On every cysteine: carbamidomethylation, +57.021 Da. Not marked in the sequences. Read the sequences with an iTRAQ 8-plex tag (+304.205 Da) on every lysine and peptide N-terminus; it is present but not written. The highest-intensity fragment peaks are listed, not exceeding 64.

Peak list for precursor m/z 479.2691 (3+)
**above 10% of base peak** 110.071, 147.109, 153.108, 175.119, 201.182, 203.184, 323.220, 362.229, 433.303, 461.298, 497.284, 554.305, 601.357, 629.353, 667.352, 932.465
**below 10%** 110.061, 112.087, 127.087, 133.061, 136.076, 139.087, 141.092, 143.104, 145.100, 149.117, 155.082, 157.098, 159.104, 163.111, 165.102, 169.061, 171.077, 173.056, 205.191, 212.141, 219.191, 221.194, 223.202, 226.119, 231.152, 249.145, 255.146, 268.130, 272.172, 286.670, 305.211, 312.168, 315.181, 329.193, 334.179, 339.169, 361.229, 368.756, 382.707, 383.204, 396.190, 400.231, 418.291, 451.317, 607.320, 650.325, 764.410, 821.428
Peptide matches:
1. GRPGPPGSPGPR	0.95
Formula: C55[13C]7H102N21[15N]O17
Calculated mass: 1434.7998 Da
Matched intensity: 46%
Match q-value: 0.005
Neutral mass: 1434.785 Da
Peptide ends: one end was not made by the enzyme
Order not shown by the fragments: R2-P3, P6-P9
Assignments:
mz,ion
112.09,Imm-R-NH3
127.09,int. PG-CO
155.08,int. PG
165.10,y3²⁺
175.12,y1
255.15,y2-NH3
272.17,y2
312.17,y3-NH3
329.19,y3
334.18,y7²⁺
339.17,int. PPGS
362.23,b1
382.71,y8²⁺
396.19,int. PGSPG
497.28,b8-NH3²⁺
554.31,b9²⁺
650.33,y7-NH3
667.35,y7
764.41,y8
821.43,y9

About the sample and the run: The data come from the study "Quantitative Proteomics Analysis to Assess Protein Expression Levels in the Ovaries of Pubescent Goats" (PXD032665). Organism: Capra hircus. Sample details: strain: Anhui white goat; material: ovary; itraq mix: prepubertal and pubertal ovaries. The proteins were cleaved with trypsin. Acquired on Q Exactive HF.